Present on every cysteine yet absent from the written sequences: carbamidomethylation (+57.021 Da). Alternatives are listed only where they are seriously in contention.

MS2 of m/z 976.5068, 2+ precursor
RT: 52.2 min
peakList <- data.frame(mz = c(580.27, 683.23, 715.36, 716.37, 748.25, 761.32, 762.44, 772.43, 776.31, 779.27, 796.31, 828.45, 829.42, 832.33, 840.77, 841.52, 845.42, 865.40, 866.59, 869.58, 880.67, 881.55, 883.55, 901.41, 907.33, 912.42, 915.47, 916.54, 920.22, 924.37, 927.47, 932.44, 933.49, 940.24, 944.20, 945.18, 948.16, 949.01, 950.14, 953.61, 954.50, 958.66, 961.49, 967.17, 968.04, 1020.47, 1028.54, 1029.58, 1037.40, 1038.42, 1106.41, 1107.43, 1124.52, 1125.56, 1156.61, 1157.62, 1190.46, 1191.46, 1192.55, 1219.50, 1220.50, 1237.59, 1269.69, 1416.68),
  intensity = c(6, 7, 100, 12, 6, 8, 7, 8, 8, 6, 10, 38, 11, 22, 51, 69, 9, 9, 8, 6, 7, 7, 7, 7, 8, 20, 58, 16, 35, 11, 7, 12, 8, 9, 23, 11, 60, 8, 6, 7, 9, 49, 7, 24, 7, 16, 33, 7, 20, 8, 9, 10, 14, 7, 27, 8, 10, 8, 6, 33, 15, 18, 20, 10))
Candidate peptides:
1) YENEFLQLSLPTQLEK, 0.90
Formula: C89H138N20O29 | Precursor mass error: +2.7 ppm | Intensity explained: 47% | Bond coverage: 7 of 15 | Precursor neutral mass: 1950.999 Da | Residues whose order the peaks leave open: Y1-E4, P11-K16
Labelled peaks: b5 683.23 | y6 715.36 | y6 M+1 716.37 | b6-NH3 779.27 | b6 796.31 | y7 828.45 | y7 M+1 829.42 | b7-NH3 907.33 | y8 915.47 | y8 M+1 916.54 | b7 924.37 | b8-NH3 1020.47 | y9 1028.54 | y9 M+1 1029.58 | b8 1037.40 | b8 M+1 1038.42 | b9-H2O 1106.41 | b9-NH3 1107.43 | b9 1124.52 | b9 M+1 1125.56 | y10 1156.61 | y10 M+1 1157.62 | b10-H2O 1219.50 | b10 1237.59 | y11 1269.69 | y12 1416.68

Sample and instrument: Recorded for this sample: run type: standard; material: synthetic tryptic peptide pool. The fragmentation method was CID, and the measurements were made on Orbitrap Fusion ETD. Fragment masses are of low resolution, good to about 0.5 m/z. No biological sample was used; the peptides were synthesised.